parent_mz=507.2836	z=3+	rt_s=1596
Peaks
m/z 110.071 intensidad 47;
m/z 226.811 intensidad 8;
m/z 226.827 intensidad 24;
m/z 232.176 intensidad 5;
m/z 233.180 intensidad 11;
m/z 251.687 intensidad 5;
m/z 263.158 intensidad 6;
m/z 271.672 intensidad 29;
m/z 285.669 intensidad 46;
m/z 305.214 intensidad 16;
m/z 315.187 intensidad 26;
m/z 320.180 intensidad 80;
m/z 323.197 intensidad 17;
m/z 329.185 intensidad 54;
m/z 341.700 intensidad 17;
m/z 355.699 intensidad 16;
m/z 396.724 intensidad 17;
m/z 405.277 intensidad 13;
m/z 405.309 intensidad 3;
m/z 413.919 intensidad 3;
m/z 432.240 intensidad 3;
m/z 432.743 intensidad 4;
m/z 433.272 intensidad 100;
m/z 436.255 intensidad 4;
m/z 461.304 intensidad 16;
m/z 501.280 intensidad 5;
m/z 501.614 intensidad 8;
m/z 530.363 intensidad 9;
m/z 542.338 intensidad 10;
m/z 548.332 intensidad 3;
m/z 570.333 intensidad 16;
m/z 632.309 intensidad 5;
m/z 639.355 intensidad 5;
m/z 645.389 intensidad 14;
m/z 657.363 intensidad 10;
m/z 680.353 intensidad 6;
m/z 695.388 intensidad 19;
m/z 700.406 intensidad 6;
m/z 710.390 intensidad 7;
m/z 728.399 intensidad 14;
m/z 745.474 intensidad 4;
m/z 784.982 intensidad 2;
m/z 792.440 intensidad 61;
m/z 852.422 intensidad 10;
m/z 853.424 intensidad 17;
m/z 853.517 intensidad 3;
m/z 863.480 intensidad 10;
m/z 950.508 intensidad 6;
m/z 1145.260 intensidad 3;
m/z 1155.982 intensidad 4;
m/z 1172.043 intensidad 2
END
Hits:
1. [TMTpro]-QHSAPK[TMTpro]DE [99%]
Chemical formula: C53[13C]14H108N14[15N]4O21
Precursor error: +0.1 ppm
Intensity explained: 72%
Neutral mass: 1518.829 Da
Order taken from the database: K6-E8
Peak identities: 110.071 immonium H, 285.669 b2^2, 305.214 cleaved tag, 320.180 b3-H2O^2, 329.185 b3^2, 355.699 b4-H2O^2, 396.724 y4^2, 405.277 a1, 432.240 y5^2, 433.272 b1, 501.280 p-H2O^3, 501.614 p-H2O^3 iso1, 530.363 int PK[TMTpro], 542.338 a2, 548.332 int K[TMTpro]D, 570.333 b2, 639.355 b3-H2O, 645.389 int PK[TMTpro]D, 657.363 b3, 695.388 y3, 700.406 a4, 710.390 b4-H2O, 728.399 b4, 792.440 y4, 863.480 y5, 950.508 y6

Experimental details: Digestion protease: trypsin. The instrument was Orbitrap Fusion Lumos.